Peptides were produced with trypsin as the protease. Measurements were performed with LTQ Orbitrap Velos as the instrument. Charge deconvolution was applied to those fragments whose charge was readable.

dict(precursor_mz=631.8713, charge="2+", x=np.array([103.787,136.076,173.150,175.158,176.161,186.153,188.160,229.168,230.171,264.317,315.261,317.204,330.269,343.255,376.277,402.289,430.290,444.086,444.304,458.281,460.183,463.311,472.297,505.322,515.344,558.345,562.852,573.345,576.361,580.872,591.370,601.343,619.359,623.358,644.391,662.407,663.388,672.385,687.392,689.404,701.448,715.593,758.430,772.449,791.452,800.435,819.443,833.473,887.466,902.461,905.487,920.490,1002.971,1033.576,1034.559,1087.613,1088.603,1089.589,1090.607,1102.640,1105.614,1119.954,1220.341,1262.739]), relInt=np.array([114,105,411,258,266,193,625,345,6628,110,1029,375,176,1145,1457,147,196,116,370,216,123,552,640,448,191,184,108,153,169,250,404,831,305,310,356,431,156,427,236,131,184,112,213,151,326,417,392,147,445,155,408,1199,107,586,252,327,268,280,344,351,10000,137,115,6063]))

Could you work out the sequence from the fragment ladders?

The 2+ precursor at m/z 631.8713 corresponds to a neutral mass of 1261.728 Da.

The y ladder begins at 19.018 (water plus a proton) and is read from the C-terminus:
y1 376.277: +357.259 = K(+229.16)
y2 463.311: +87.034 = S
y3 591.370: +128.059 = Q
y4 662.407: +71.037 = A
y5 791.452: +129.045 = E
y6 920.490: +129.038 = E
From the last y ion to the whole peptide (MH+): 342.25 = L/I with the terminal +229.16

b series, read from the N-terminus, beginning at a proton (1.007):
b1 343.255: +342.248 = L/I with the terminal +229.16
b2 472.297: +129.042 = E
b3 601.343: +129.046 = E
b4 672.385: +71.042 = A
b5 800.435: +128.050 = Q
b6 887.466: +87.031 = S
Step from the final b ion to the whole peptide (MH+ - H2O): 357.26 = K(+229.16)

The match is (tmt)-LEEAQSK(tmt) (calculated mass 1261.728 Da). Note that the steps do not separate L from I.

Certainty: near certain
What each peak is: 376.277 [y1], 463.311 [y2], 591.370 [y3], 662.407 [y4], 791.452 [y5], 920.490 [y6], 343.255 [b1], 472.297 [b2], 601.343 [b3], 672.385 [b4], 800.435 [b5], 887.466 [b6], 644.391 [y4-H2O], 315.261 [a1], 444.304 [a2], 573.345 [a3], 772.449 [a5], 623.358 [precursor-NH3++], 1262.739 [precursor], 230.171 [cleaved tag]